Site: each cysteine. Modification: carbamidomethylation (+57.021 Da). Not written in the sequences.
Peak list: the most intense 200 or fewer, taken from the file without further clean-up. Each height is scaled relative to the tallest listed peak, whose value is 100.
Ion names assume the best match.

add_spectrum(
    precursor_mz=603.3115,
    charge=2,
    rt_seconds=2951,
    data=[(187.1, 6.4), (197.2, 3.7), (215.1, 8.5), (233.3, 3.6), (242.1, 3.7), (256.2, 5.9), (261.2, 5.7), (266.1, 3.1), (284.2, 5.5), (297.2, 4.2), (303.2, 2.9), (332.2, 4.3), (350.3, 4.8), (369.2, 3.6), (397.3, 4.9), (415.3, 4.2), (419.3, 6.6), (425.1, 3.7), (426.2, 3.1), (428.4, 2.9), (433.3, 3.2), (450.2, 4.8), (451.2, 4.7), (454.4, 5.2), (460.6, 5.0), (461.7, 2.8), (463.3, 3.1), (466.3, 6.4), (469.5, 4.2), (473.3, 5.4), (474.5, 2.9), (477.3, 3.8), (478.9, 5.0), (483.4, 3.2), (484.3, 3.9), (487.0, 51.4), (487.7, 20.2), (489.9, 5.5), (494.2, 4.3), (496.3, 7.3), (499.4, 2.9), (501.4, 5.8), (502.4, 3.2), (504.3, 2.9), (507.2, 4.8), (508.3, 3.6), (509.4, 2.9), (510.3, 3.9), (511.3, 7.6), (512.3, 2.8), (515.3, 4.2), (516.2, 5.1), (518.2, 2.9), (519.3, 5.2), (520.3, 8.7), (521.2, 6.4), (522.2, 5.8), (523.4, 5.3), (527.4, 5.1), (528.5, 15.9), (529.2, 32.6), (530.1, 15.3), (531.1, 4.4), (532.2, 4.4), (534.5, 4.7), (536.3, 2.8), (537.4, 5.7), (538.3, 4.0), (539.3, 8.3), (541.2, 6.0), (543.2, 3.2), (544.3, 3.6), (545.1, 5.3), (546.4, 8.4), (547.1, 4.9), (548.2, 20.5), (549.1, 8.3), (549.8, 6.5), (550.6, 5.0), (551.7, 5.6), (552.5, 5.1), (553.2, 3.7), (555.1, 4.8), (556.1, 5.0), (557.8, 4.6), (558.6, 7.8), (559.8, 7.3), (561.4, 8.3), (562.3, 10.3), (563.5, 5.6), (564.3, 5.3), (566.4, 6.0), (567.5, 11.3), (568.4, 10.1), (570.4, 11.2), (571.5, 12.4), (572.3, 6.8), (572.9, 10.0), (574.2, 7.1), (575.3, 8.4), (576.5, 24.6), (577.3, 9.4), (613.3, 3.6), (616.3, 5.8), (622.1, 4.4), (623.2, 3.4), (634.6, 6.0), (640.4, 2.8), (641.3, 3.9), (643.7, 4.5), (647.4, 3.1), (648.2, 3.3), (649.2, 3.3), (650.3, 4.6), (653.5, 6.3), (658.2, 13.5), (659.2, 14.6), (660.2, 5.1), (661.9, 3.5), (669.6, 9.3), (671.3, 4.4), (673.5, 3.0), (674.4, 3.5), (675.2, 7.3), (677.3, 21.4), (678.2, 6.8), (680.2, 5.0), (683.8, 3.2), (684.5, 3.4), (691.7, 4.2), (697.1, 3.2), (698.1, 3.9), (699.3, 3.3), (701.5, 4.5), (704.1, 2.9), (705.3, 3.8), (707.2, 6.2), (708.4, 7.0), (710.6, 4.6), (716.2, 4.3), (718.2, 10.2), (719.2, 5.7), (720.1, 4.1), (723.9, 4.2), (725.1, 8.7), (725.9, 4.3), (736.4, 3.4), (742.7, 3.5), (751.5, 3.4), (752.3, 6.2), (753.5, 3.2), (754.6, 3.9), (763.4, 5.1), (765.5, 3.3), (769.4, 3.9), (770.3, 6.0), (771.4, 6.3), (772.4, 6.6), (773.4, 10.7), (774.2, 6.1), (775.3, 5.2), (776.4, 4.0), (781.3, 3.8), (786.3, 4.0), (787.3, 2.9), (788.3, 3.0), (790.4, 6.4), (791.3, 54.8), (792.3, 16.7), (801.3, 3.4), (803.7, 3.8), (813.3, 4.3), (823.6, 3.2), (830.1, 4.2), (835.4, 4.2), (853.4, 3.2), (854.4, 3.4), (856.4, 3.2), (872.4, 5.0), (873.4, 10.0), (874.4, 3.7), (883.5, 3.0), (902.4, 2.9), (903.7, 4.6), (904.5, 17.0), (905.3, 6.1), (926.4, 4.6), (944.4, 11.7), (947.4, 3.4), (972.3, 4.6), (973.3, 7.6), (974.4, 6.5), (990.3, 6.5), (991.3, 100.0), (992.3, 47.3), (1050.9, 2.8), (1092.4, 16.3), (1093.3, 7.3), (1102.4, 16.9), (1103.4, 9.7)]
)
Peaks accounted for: 215.1 [b2] | 256.2 [y2] | 419.3 [y3] | 529.2 [b5] | 530.1 [b5 isotope] | 548.2 [y4] | 549.1 [y4 isotope] | 658.2 [b6] | 659.2 [y5-H2O] | 677.3 [y5] | 678.2 [y5 isotope] | 791.3 [y6] | 792.3 [y6 isotope] | 904.5 [y7] | 905.3 [y7 isotope] | 991.3 [y8] | 992.3 [y8 isotope] | 1092.4 [y9] | 1093.3 [y9 isotope]
Candidate: LTSLNEEYTK(+8.01)
Chance of being right: 0.99
Competing matches: none in contention
Elemental formula: C46[13C]6H84N10[15N]2O20 | Theoretical neutral mass: 1204.6067 Da | Bond coverage: 8 of 9 | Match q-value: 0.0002 | From protein: DNA mismatch repair protein Msh2 (MSH2, P43246) | Residues: 556-565 | Precursor neutral mass: 1204.608 Da | Order taken from the database: T9-K10

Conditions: The sample was prepared from Homo sapiens. Conditions of this sample: strain: RPE-1; material: cell lysate; extract: GFP nanotrap immunoprecipitation; silac channels: GFP (light), GFP-SNX3 (medium), GFP-SNX12 (heavy). Digested with trypsin. Instrument: LTQ Orbitrap Velos (fragmentation by CID). Fragment masses are of low resolution, good to about 0.5 m/z.